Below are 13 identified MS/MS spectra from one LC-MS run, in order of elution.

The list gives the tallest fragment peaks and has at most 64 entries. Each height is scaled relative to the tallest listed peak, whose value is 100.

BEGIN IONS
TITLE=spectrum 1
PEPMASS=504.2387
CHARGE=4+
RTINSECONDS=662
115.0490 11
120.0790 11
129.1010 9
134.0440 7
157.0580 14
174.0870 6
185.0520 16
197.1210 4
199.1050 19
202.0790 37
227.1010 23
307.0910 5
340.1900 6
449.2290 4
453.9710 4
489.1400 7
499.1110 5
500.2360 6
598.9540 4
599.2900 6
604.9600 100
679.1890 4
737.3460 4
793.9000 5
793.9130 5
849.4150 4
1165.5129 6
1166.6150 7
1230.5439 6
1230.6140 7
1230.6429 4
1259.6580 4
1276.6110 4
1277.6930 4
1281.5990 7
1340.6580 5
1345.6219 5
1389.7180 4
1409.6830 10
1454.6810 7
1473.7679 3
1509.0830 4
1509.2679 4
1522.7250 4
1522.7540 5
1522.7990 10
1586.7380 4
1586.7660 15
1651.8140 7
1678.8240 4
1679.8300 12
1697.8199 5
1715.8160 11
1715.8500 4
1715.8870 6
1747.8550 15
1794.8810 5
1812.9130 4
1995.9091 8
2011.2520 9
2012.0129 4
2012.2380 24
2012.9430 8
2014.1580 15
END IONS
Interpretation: SNPEIQDFM[Oxidation]RKKGFGED, strong
Chemical formula: C86H132N24O30S | Bonds covered: 7 of 16 | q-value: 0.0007 | Neutral mass: 2012.926 Da | Stretches of unproven order: S1-N2, F8-E16
Peak identities:
120.0790 immonium F
134.0440 y1
174.0870 a2
185.0520 b2-17
199.1050 internal PE-28
202.0790 b2
227.1010 internal PE
340.1900 internal PEI
449.2290 y11^3+
453.9710 y15^4+
604.9600 y15^3+
737.3460 y12^2+
793.9000 y13^2+
849.4150 y14-18^2+
1166.6150 y10-64
1230.6140 y10
1345.6219 y11
1409.6830 y12-64
1473.7679 b12-17
1522.7540 y13-64
1586.7660 y13
1651.8140 y14-64
1697.8199 y14-18
1715.8160 y14
1794.8810 y15-18
1812.9130 y15

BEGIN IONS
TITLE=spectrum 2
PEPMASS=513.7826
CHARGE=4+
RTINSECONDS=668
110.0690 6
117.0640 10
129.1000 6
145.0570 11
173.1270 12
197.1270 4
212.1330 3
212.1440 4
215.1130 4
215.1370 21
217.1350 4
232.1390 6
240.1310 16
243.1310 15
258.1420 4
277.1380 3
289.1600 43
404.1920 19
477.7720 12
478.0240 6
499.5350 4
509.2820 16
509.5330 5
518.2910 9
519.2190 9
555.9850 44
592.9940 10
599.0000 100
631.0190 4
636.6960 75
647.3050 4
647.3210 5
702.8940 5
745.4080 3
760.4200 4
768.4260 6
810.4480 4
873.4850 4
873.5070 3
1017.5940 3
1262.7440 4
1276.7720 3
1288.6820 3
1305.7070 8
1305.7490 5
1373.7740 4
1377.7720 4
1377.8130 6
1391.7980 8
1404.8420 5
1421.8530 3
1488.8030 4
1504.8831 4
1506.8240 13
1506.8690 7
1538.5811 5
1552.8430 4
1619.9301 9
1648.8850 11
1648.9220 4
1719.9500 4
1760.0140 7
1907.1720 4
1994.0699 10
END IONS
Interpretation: GSLELMVHRRLLKDDGRG, very strong
Chemical formula: C86H150N30O26S | Bonds covered: 13 of 17 | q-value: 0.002 | Neutral mass: 2051.101 Da | Stretches of unproven order: V7-R10, R17-G18
Peak identities:
110.0690 immonium H
117.0640 a2
145.0570 b2
215.1130 y2-17
215.1370 internal LE-28
232.1390 y2
240.1310 b3-18
243.1310 internal LE
258.1420 b3
289.1600 y3
404.1920 y4
477.7720 y16^4+
478.0240 y16^4+ iso1
499.5350 y17^4+
509.2820 precursor-18^4+
509.5330 precursor-17^4+
518.2910 y13^3+
519.2190 y5
555.9850 y14^3+
599.0000 y15^3+
636.6960 y16^3+
647.3050 y6
702.8940 y12-17^2+
760.4200 y7
768.4260 y13-17^2+
873.4850 y8
1305.7070 y11-17
1421.8530 y12
1552.8430 y13
1648.9220 b14

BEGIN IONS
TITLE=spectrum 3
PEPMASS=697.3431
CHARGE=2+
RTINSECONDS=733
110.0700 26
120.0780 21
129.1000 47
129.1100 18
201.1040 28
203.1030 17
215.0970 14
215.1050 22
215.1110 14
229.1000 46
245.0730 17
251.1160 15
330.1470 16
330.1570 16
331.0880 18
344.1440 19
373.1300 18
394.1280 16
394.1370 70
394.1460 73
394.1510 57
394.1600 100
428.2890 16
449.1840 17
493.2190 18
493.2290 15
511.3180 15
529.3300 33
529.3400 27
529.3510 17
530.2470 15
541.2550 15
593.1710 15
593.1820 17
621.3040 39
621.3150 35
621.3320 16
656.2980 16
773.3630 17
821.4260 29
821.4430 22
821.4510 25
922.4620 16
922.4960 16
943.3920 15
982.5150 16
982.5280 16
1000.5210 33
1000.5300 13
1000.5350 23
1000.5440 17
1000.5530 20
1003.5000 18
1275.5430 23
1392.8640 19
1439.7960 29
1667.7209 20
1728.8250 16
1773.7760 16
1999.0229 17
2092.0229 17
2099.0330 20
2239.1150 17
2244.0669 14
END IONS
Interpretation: VDEQTTVKVPM[Oxidation]M, strong; or VDEQTTVKVPMM[Oxidation], very weak
Same sequence; the site is what is uncertain.
Chemical formula: C58H100N14O21S2 | Bonds covered: 7 of 11 | Neutral mass: 1392.672 Da | Stretches of unproven order: V1-D2, T6-V7, P10-M12
Peak identities (top candidate):
215.1050 b2
330.1470 y3-64
344.1440 b3
394.1460 y3
493.2190 y4
621.3150 y5
656.2980 b6-18
773.3630 b7
821.4260 y7
922.4620 y8
982.5150 b9-18
1000.5300 b9

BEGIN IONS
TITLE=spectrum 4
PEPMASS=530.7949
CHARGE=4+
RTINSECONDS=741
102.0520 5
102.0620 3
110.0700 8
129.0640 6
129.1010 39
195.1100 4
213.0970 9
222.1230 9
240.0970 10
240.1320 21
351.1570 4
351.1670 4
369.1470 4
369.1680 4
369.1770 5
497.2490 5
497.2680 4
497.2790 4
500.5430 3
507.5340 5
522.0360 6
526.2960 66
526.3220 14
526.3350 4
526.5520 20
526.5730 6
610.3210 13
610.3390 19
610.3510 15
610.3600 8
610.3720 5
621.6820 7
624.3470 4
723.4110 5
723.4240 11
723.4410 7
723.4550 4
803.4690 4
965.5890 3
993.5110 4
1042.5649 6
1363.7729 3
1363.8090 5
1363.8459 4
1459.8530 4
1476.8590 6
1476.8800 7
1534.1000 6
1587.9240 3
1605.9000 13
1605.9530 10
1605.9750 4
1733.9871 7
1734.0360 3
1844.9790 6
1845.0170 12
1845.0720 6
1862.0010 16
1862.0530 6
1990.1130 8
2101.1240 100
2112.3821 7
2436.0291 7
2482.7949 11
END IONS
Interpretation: EKEQEIERLNKLLRQHG, very strong
Chemical formula: C90H154N30O29 | Bonds covered: 10 of 16 | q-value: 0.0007 | Neutral mass: 2119.150 Da | Stretches of unproven order: E1-K2, E7-L9, N10-K11, R14-Q15, H16-G17
Peak identities:
102.0520 a1
110.0700 immonium H
213.0970 y2
240.1320 b2-18
369.1770 b3-18
497.2490 y4
526.2960 precursor-18^4+
526.5520 precursor-17^4+
610.3390 y5
621.6820 y15^3+
723.4240 y6
803.4690 y13^2+
965.5890 y8
1363.8090 y11
1459.8530 y12-17
1476.8800 y12
1587.9240 y13-18
1605.9000 y13
1733.9871 y14
1845.0170 y15-18

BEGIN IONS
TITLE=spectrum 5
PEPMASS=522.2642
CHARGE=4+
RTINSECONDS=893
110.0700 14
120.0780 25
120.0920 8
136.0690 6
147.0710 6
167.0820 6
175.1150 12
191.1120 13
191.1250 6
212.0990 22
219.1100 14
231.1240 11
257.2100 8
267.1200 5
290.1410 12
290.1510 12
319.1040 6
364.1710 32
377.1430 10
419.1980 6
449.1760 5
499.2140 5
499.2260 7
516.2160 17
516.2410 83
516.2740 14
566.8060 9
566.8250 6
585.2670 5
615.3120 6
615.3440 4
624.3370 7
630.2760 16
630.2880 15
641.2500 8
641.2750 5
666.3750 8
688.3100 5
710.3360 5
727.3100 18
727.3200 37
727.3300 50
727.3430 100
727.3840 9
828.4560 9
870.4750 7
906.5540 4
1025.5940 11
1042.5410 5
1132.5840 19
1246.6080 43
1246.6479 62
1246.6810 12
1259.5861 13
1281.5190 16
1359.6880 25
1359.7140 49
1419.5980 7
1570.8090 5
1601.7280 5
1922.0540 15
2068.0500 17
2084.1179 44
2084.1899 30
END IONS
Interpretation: AFVKHSTVFDNLPNPEDR, very strong
Chemical formula: C93H140N26O29 | Bonds covered: 10 of 17 | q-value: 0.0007 | Neutral mass: 2085.028 Da | Stretches of unproven order: A1-F2, V3-V8, F9-D10
Peak identities:
110.0700 immonium H
120.0780 immonium F
175.1150 y1
191.1120 a2
212.0990 internal PN
219.1100 b2
290.1410 y2
364.1710 y6^2+
377.1430 internal FDN
419.1980 y3
499.2140 y4-17
516.2410 y4
566.8060 b10^2+
615.3120 b11-17^2+
630.2880 y5
710.3360 y6-17
727.3430 y6
870.4750 b8
1132.5840 b10
1246.6080 b11
1359.7140 b12
1570.8090 b14

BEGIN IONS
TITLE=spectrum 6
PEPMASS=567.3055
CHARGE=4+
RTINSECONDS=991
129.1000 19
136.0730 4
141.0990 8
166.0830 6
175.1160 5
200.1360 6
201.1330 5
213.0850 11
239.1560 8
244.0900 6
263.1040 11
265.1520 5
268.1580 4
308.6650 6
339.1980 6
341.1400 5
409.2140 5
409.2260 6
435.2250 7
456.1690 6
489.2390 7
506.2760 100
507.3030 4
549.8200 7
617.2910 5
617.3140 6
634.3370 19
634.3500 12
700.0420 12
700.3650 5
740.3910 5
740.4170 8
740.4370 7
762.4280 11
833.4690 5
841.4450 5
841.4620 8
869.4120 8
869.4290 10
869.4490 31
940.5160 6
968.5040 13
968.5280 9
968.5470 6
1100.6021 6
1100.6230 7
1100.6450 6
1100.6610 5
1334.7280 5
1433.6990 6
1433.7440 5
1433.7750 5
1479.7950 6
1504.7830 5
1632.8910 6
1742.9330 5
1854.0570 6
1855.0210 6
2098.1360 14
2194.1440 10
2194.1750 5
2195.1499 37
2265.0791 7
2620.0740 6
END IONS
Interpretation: APDQDEIQRLPGLAKQPSFR, very strong
Chemical formula: C99H160N30O31 | Bonds covered: 10 of 19 | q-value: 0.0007 | Neutral mass: 2265.193 Da | Stretches of unproven order: D3-Q4, D5-L10, P11-L13, S18-F19
Peak identities:
141.0990 a2
175.1160 y1
200.1360 internal AK
213.0850 internal PD
244.0900 internal DQ
308.6650 y5-18^2+
339.1980 internal PGLA
409.2140 y3
456.1690 internal PDQD
489.2390 y4-17
506.2760 y4
617.3140 y5-17
634.3370 y5
700.0420 y18^3+
700.3650 y18^3+ iso1
740.4370 y13-18^2+
762.4280 y6
833.4690 y7
1100.6230 y10
1433.7440 b13
1504.7830 b14
1632.8910 b15
1742.9330 b16-18
1855.0210 y16
2098.1360 y18
2195.1499 y19

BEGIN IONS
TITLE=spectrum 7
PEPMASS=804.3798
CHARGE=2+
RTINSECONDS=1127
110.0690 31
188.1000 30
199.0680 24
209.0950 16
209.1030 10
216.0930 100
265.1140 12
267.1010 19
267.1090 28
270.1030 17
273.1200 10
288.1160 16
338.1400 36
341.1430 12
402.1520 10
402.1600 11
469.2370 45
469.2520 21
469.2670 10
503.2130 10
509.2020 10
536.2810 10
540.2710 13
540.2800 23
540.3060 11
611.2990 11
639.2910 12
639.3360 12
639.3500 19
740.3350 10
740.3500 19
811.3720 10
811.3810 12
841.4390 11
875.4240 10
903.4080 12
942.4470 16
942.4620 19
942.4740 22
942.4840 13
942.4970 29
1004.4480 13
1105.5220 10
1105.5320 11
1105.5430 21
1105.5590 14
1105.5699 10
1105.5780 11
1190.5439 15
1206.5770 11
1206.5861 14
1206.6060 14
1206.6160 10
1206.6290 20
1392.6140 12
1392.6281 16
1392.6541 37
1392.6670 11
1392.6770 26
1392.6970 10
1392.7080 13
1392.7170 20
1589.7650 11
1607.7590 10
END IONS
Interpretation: NTGETYTCVVAHEAL, very strong
Chemical formula: C68H106N18O25S | Bonds covered: 9 of 14 | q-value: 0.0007 | Neutral mass: 1606.745 Da | Stretches of unproven order: N1-T2, C8-V9, H12-L15
Peak identities:
110.0690 immonium H
188.1000 a2
199.0680 b2-17
216.0930 b2
273.1200 b3
288.1160 internal TGE
402.1600 b4
469.2370 y4
503.2130 b5
540.2800 y5
639.3500 y6
841.4390 y8
942.4740 y9
1105.5320 y10
1206.5861 y11
1392.6541 y13
1607.7590 precursor

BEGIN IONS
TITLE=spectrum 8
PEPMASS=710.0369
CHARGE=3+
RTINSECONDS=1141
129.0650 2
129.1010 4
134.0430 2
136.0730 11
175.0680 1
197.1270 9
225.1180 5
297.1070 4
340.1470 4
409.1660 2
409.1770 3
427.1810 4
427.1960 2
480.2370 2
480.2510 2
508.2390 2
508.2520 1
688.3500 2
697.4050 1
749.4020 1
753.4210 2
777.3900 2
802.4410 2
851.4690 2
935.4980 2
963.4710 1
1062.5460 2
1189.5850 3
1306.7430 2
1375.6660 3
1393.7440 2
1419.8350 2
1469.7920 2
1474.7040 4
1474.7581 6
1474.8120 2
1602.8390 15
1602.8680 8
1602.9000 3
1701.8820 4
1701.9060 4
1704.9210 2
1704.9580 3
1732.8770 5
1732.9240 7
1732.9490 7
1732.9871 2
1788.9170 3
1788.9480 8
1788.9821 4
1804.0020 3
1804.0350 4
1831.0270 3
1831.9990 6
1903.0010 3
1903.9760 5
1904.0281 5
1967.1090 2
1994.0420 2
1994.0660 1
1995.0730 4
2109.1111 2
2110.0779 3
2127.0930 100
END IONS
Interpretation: [Gln->pyro-Glu]-QIDSVKVWPRRPTGEVYD, very strong
Chemical formula: C96H146N26O29 | Bonds covered: 11 of 17 | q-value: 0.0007 | Neutral mass: 2127.089 Da | Stretches of unproven order: Q1-I2, P9-G14
Peak identities:
134.0430 y1
136.0730 immonium Y
197.1270 a2
225.1180 b2
297.1070 y2
340.1470 b3
409.1770 b4-18
427.1810 b4
508.2390 b5-18
688.3500 y11^2+
753.4210 b7
802.4410 b14^2+
851.4690 y14^2+
1189.5850 y10
1375.6660 y11
1474.7581 y12
1602.8390 y13
1701.9060 y14
1704.9210 a15
1732.9240 b15
1788.9480 y15
1804.0020 a16
1831.9990 b16
1903.9760 y16
1995.0730 b17

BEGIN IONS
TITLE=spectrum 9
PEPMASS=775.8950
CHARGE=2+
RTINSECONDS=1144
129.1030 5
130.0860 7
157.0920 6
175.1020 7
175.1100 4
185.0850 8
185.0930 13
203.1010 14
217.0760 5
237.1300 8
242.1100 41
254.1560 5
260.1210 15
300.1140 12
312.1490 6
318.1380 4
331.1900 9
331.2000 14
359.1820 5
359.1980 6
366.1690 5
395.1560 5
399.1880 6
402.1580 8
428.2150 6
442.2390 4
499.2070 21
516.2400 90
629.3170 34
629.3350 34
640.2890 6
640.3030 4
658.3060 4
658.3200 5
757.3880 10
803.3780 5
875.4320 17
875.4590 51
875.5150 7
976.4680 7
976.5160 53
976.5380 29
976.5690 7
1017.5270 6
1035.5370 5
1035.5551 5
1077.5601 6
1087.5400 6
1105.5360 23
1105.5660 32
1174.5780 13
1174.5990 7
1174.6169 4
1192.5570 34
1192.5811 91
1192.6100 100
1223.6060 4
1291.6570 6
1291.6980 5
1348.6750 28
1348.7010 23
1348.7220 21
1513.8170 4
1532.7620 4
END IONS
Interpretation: TTGVSETVFLPRED, very strong
Chemical formula: C67H107N17O25 | Bonds covered: 8 of 13 | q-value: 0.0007 | Neutral mass: 1549.775 Da | Stretches of unproven order: V8-F9, P11-D14
Peak identities:
175.1100 a2
185.0930 b2-18
203.1010 b2
242.1100 b3-18
254.1560 internal PR
260.1210 b3
331.2000 a4
359.1980 b4
402.1580 y3-17
428.2150 b5-18
499.2070 y4-17
516.2400 y4
629.3170 y5
658.3060 b7-18
757.3880 b8-18
875.4590 y7
976.5160 y8
1017.5270 b10-18
1035.5370 b10
1087.5400 y9-18
1105.5660 y9
1174.5780 y10-18
1192.5811 y10
1291.6570 y11
1348.6750 y12

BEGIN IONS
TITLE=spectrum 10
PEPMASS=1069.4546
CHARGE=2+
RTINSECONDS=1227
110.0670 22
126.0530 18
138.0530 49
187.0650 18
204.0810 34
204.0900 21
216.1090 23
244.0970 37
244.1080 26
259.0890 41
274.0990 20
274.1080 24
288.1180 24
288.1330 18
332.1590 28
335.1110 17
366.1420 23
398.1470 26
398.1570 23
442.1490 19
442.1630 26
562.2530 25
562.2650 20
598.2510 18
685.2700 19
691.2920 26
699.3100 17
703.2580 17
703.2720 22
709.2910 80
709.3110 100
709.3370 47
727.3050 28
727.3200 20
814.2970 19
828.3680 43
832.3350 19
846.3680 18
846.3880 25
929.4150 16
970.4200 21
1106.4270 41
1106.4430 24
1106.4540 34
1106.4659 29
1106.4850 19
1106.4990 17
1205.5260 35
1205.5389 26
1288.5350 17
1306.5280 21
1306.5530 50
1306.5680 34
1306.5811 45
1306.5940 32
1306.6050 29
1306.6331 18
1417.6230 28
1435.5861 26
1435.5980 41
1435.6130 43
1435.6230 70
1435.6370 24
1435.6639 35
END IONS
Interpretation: GDTGEGWETVEMHPAYTEE, strong
Chemical formula: C91H128N22O36S | Bonds covered: 7 of 18 | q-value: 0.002 | Neutral mass: 2136.895 Da | Stretches of unproven order: G1-T3, G4-W7, E11-M12, P14-E19
Peak identities:
244.0970 internal GEG
259.0890 y2-18
274.0990 b3
274.1080 internal DTG
288.1180 internal TGE
332.1590 internal PAY
398.1470 internal EMH
442.1630 b5-18
562.2530 internal PAYTE
685.2700 b7-18
691.2920 y6-18
703.2720 b7
709.2910 y12-18^2+
709.3110 y6
814.2970 b8-18
828.3680 y7-18
832.3350 b8
846.3680 y7
1106.4430 y9
1205.5260 y10
1288.5350 y11-18
1306.5680 y11
1417.6230 y12-18
1435.5980 y12

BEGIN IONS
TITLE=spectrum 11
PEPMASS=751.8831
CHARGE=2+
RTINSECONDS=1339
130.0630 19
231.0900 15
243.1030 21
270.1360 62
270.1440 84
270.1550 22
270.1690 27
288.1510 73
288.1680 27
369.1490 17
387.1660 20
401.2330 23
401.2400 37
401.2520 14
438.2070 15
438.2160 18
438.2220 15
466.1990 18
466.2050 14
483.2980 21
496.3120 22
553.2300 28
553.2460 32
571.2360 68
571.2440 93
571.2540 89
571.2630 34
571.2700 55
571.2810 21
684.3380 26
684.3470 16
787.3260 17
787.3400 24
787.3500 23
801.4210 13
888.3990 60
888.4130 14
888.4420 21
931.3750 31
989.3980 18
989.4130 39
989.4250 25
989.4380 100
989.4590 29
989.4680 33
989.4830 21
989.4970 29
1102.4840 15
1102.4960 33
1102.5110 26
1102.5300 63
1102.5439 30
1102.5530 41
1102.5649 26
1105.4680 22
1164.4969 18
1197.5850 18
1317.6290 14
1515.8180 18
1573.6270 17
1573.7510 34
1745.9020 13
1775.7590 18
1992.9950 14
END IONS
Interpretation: SSIILTTCIPSSGHS, very strong
Chemical formula: C63H107N17O23S | Bonds covered: 9 of 14 | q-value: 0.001 | Neutral mass: 1501.752 Da | Stretches of unproven order: S1-I3, P10-S11, S12-G13, H14-S15
Peak identities:
243.1030 y2
270.1440 b3-18
288.1510 b3
369.1490 y4-18
387.1660 y4
401.2400 b4
466.2050 internal PSSGH
496.3120 b5-18
553.2300 y6-18
571.2440 y6
684.3380 y7
787.3400 y8
801.4210 b8-18
888.3990 y9
989.4380 y10
1102.5110 y11
1197.5850 y12-18

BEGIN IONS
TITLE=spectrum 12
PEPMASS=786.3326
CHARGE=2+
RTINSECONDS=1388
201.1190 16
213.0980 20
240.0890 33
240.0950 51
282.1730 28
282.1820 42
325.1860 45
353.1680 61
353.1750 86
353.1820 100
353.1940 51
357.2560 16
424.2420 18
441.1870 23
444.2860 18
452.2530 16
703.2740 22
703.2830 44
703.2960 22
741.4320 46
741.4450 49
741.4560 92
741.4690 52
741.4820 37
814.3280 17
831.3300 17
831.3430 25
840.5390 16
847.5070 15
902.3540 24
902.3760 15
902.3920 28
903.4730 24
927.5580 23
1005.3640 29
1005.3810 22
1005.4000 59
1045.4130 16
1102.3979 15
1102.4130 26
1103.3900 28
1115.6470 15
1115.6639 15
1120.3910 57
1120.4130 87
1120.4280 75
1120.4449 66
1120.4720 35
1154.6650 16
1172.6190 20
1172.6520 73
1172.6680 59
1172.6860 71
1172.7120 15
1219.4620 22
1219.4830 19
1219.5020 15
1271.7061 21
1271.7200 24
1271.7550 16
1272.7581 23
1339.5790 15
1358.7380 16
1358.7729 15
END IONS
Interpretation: [Gln->pyro-Glu]-QQLVDCAQDFNNHG, very strong
Chemical formula: C65H94N20O24S | Bonds covered: 9 of 13 | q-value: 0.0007 | Neutral mass: 1570.651 Da | Stretches of unproven order: Q1-Q2, D9-F10, H13-G14
Peak identities:
213.0980 y2
240.0950 b2
325.1860 a3
353.1820 b3
441.1870 y4
452.2530 b4
703.2830 y6
814.3280 y7-17
831.3430 y7
902.3760 y8
1005.3810 y9
1102.3979 y10-18
1103.3900 y10-17
1120.4130 y10
1219.4830 y11

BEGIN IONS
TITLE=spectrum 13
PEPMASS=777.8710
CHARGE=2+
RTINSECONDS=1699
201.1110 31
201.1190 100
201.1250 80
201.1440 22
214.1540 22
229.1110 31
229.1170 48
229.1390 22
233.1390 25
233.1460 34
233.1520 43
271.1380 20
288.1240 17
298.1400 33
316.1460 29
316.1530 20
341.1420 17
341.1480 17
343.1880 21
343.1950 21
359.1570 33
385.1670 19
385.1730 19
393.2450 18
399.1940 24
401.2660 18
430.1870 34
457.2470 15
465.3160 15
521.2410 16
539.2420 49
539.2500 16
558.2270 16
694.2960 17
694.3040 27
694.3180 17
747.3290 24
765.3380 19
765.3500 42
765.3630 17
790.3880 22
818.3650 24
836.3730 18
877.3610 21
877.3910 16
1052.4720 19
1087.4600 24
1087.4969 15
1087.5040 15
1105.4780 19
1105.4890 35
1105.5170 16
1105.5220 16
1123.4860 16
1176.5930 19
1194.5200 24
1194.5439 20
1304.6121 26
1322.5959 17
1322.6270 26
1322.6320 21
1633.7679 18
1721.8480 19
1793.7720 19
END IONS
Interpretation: MTANSVSVATCEQLT, strong
Chemical formula: C62H107N17O25S2 | Bonds covered: 5 of 14 | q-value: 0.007 | Neutral mass: 1553.727 Da | Stretches of unproven order: M1-T2, A3-V8, T10-E12, L14-T15
Peak identities:
233.1520 y2
343.1950 y3-18
694.3040 y6
747.3290 y7-18
765.3500 y7
790.3880 b8
1194.5200 b12
1304.6121 b13-18
1322.5959 b13
1322.6270 y13

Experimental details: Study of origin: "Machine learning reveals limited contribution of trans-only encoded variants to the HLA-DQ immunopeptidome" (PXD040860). organism=Homo sapiens. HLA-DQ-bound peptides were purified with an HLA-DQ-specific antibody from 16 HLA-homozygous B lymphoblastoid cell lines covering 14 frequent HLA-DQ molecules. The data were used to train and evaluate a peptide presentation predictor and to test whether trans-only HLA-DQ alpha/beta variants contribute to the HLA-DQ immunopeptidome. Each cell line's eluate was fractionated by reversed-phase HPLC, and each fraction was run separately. No protease step here; the peptides were measured undigested. The mass spectrometer was TripleTOF 5600.